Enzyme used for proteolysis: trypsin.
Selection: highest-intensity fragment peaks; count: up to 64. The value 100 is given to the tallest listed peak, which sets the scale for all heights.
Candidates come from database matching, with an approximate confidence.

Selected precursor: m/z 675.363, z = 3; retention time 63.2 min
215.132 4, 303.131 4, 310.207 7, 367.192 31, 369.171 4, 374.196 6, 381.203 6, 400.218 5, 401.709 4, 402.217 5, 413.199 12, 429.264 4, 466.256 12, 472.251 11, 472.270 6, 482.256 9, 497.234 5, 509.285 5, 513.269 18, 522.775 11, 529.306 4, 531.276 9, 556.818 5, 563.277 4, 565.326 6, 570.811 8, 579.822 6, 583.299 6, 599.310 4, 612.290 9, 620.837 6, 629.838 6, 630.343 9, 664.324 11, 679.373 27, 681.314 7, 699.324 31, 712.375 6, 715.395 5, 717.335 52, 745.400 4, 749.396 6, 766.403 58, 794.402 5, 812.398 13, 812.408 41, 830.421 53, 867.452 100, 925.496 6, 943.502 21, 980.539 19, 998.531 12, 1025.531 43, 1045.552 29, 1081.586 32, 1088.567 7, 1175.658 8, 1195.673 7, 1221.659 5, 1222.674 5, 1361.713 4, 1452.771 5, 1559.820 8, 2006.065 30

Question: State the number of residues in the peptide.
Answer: Its length is 19 residues.

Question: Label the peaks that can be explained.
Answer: 867.452 (y8), 766.403 (y7), 830.421 (b8), 717.335 (b7), 812.408 (b8-18), 1081.586 (y10), 367.192 (y3), 699.324 (b7-18), 679.373 (y6), 943.502 (b9), 980.539 (y9), 466.256 (y4), 472.251 (b9(2+)), 522.775 (b10(2+)), 630.343 (b12(2+) isotope), 482.256 (y9-17(2+)), 612.290 (b6-18), 570.811 (b11-17(2+)), 629.838 (b12(2+)), 925.496 (b9-18), 565.326 (y5), 749.396 (y7-17), 620.837 (b12-18(2+)), 400.218 (internal SNVV)

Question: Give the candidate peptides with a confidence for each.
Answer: DSKPTTSILTITSNVVYGK, 99%

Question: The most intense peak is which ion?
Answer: You are looking at y8 at m/z 867.452, which corresponds to the last 8 residues (TSNVVYGK), charge 1+.

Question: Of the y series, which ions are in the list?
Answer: y3, y4, y5, y6, y7, y8, y9 and y10.

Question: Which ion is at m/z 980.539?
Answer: The peak at m/z 980.539 is y9: the last 9 residues (ITSNVVYGK), charge 1+.

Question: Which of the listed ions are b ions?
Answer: b7, b8, b9, b10 and b12.